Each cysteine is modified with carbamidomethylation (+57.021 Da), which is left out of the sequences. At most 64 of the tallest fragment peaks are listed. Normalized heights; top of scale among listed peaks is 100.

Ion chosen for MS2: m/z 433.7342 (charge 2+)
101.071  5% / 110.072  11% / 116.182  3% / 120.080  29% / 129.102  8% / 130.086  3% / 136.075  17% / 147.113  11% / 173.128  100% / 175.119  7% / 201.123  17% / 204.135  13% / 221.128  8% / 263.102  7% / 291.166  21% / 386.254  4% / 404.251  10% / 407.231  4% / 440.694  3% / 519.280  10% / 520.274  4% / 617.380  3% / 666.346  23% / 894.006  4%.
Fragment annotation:
imm. F: 120.080
y1-H2O: 129.102
y1-NH3: 130.086
y1: 147.113
a2: 173.128
b2: 201.123
y2: 204.135
FD internal: 263.102
y3: 291.166
y4: 404.251
y5: 519.280
y6: 666.346
Ranked matches:
- SLFDLSGK, 0.99
Chemical formula: C39H63N9O13 | Error: -0.8 ppm | Bonds covered: 6 of 7 | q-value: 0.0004 | From protein: Short-chain dehydrogenase/reductase SDR (Rmet_4745, Q1LE19) | Location: 2-9 | Taxon: Cupriavidus metallidurans | Neutral mass: 865.454 Da

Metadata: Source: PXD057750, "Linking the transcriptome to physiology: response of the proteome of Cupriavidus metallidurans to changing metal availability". Species: Cupriavidus metallidurans CH34. The sample: medium: Tris-buffered mineral salt medium with sodium gluconate. Protease for the digest: trypsin. Precursors were fragmented using HCD; instrument: Orbitrap Exploris 480.